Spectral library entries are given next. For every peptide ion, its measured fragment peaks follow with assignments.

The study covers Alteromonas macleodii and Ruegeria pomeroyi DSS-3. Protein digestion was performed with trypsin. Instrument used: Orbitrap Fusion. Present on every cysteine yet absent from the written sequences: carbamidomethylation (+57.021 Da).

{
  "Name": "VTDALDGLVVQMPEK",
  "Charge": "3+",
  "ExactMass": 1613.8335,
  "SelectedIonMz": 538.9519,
  "Mz": [159.076, 169.097, 171.149, 173.128, 175.119, 185.128, 185.165, 187.071, 199.107, 199.144, 201.123, 217.082, 227.102, 228.134, 240.134, 245.112, 258.144, 270.180, 276.155, 286.139, 288.118, 298.139, 300.155, 316.149, 327.202, 337.188, 338.183, 355.197, 357.177, 358.142, 373.208, 385.208, 387.187, 400.146, 401.203, 402.144, 419.722, 455.245, 456.296, 486.248, 499.215, 500.280, 503.766, 504.250, 555.236, 559.235, 585.283, 593.353, 597.284, 614.296, 615.282, 631.331, 632.306, 654.307, 672.320, 686.337, 731.374, 767.392, 785.405, 830.444, 838.434, 909.473, 929.397, 1115.575],
  "rel_int": [0.070, 0.054, 0.119, 0.107, 0.092, 0.039, 0.057, 0.089, 0.089, 0.068, 0.099, 0.085, 0.201, 0.161, 0.042, 0.083, 0.099, 0.037, 0.079, 0.140, 0.149, 0.049, 0.054, 0.068, 0.116, 0.042, 0.046, 0.093, 0.044, 0.050, 1.000, 0.056, 0.081, 0.161, 0.052, 0.038, 0.049, 0.119, 0.182, 0.050, 0.084, 0.042, 0.101, 0.373, 0.042, 0.037, 0.040, 0.066, 0.046, 0.087, 0.218, 0.048, 0.229, 0.064, 0.125, 0.037, 0.504, 0.048, 0.059, 0.225, 0.089, 0.072, 0.056, 0.036],
  "ann": ["DA-CO internal", "", "VV-CO internal", "a2", "", "AL internal", "", "DA internal", "PE-CO internal", "VV internal", "b2", "TD internal", "PE internal", "VQ internal", "", "", "y2-H2O", "GLV internal", "y2", "LDG internal", "TDA internal", "b3-H2O", "DAL internal", "b3", "VVQ internal", "", "", "y3-H2O", "ALDG internal", "MPE internal", "y3", "DGLV internal", "b4", "", "TDAL internal", "", "", "", "", "", "", "", "", "y4", "", "", "", "", "b6-H2O", "y5-H2O", "y5-NH3", "", "y5", "b7-H2O", "b7", "", "y6", "b8-H2O", "b8", "y7", "", "", "", "y10"]
}
How sure: 99%

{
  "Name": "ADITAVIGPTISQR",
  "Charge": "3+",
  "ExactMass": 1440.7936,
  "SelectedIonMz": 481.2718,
  "Mz": [155.082, 157.133, 159.076, 159.091, 171.113, 173.092, 175.119, 185.165, 187.071, 187.144, 191.085, 197.128, 199.107, 199.180, 201.123, 207.112, 213.159, 215.139, 227.138, 244.165, 254.149, 256.130, 262.139, 268.165, 272.161, 286.145, 293.669, 300.155, 303.177, 312.155, 341.145, 347.167, 351.201, 359.157, 373.181, 383.192, 385.246, 390.209, 401.202, 404.042, 425.201, 440.214, 454.229, 458.222, 472.238, 503.293, 533.084, 533.247, 553.299, 571.307, 583.272, 604.341, 614.325, 632.313, 646.168, 683.383, 684.322, 701.393, 715.393, 728.355, 740.404, 758.415, 853.488, 871.498],
  "rel_int": [0.152, 0.080, 0.193, 0.082, 0.262, 0.386, 0.444, 0.159, 0.212, 0.134, 0.091, 0.203, 0.159, 0.076, 0.178, 0.294, 0.102, 0.167, 0.106, 0.135, 0.079, 0.097, 0.168, 0.168, 0.317, 0.086, 0.212, 0.118, 0.105, 0.093, 0.164, 0.086, 0.446, 0.086, 0.092, 0.221, 0.095, 0.699, 0.123, 0.247, 0.104, 0.082, 0.227, 0.102, 0.182, 0.515, 0.327, 0.168, 0.084, 0.128, 0.141, 0.599, 0.087, 0.144, 0.149, 0.131, 0.112, 0.580, 0.081, 0.176, 0.291, 1.000, 0.105, 0.341],
  "ann": ["GP internal", "", "a2", "", "AV internal", "TA internal", "y1", "VI-CO internal", "b2", "IT-CO internal", "", "IT-H2O internal", "PT internal", "", "IS internal", "", "VI internal", "IT internal", "", "", "", "GPT internal", "", "IGP internal", "a3", "", "y5-H2O++", "b3", "y2", "", "", "", "y6++", "", "y3-NH3", "b4-H2O", "ITAV internal", "y3", "b4", "", "", "", "b5-H2O", "", "b5", "y4", "", "", "b6-H2O", "b6", "", "y5", "", "", "", "y6-H2O", "", "y6", "", "", "y7-H2O", "y7", "y8-H2O", "y8"]
}
How sure: 99%